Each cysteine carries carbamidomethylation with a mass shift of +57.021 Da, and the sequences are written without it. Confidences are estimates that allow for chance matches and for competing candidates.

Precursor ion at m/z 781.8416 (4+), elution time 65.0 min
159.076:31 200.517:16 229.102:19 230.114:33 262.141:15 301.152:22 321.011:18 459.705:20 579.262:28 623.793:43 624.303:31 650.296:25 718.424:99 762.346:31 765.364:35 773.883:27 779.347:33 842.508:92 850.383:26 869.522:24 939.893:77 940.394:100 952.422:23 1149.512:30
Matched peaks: [(262.141, "y2"), (579.262, "y5"), (650.296, "y6"), (779.347, "y7"), (850.383, "y8"), (1149.512, "y11"), (623.793, "y12^2+"), (159.076, "b2"), (230.114, "b3"), (301.152, "b4"), (939.893, "b18^2+"), (940.394, "b18^2+ isotope")]
Match: SAAAVDDHGPTTPHMDM(ox)QPPTTAEASTEDK
Conf.: possible, 50%
Other candidates: SAAAVDDHGPTTPHM(ox)DMQPPTTAEASTEDK, possible, 40%
Protein: Restriction endonuclease type I HsdR N-terminal domain-containing protein (Bd2673, Q6MJU5); Species: Bdellovibrio bacteriovorus

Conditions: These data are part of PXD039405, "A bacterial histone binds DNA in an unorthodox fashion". Sample conditions: organism: Bdellovibrio bacteriovorus; material: cells; extract: whole cell extract; method: Q Exactive, HCD, 120 min gradient. Digest: trypsin. Fragmentation method: HCD.